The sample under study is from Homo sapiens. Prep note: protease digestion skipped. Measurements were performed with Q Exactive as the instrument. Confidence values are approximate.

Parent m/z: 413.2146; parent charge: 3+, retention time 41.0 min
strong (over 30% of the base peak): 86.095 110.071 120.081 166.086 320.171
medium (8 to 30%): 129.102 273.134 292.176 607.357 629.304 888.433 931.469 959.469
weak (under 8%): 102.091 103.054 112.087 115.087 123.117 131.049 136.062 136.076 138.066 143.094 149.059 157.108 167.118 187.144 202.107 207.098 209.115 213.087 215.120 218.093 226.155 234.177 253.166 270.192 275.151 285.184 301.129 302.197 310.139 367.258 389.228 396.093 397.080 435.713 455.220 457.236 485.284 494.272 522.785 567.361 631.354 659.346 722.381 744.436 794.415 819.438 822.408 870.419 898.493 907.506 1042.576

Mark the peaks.
y1 166.09
b2 301.13
b8 888.43
b9 959.47
b8-18 870.42
b8-18(2+) 435.71
a2 273.13
a9 931.47
internal-RL 270.19
imm. L/I 86.10
imm. H 110.07
imm. R-17 112.09
imm. F 120.08
imm. Y 136.08

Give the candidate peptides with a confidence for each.
HYSSRLGSAIF (0.95)
Probable second peptide in the scan: RYPPDIRATF, 3+, precursor 412.56. Ions: b2 320.17, y4 494.27, y5 607.36, b5 629.30, y6 722.38, y7 819.44, b7 898.49